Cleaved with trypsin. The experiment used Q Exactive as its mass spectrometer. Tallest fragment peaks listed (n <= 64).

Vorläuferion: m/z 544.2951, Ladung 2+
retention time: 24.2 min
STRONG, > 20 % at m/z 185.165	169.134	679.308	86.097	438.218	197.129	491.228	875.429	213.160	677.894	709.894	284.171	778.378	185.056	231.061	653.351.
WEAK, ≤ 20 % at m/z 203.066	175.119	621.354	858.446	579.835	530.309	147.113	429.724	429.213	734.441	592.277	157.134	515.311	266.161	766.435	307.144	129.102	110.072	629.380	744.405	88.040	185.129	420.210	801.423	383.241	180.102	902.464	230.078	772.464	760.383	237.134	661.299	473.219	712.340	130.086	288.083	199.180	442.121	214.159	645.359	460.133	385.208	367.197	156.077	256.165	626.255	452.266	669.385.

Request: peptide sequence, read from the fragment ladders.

The precursor has m/z 544.2951 and charge 2+, which gives a neutral mass of 1086.576 Da.

The y ladder begins at 19.018 (water plus a proton) and is read from the C-terminus:
y1 147.113: +128.095 = K
y2 307.144: +160.031 = C(+57.02)
y4 491.228: +184.084 = a gap that fits P + S (order open)
y5 592.277: +101.049 = T
y6 679.308: +87.031 = S
y7 778.378: +99.070 = V
y8 875.429: +97.051 = P
Last y -> MH+ (whole peptide): 212.15 = a gap that fits L/I + V (order open)

Together the steps give <212.15>PVST<184.084>C(cam)K, with each open stretch written as its mass.

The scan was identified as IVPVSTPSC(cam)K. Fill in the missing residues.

- IV: calculated 212.152, observed 212.15
- PS: calculated 184.085, observed 184.084
The whole peptide comes to 1086.574 Da, against 1086.576 measured.

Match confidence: very high
Fragment annotation: y1+ at 147.113, y2+ at 307.144, y4+ at 491.228, y5+ at 592.277, y6+ at 679.308, y7+ at 778.378, y8+ at 875.429, y8++ at 438.218, b2+ at 213.160, y1-H2O+ at 129.102, y1-NH3+ at 130.086, y4-H2O+ at 473.219, y6-H2O+ at 661.299, y8-H2O++ at 429.213, a2+ at 185.165, internal VP-CO at 169.134, internal VP at 197.129, internal PVST at 385.208, imm. L/I at 86.097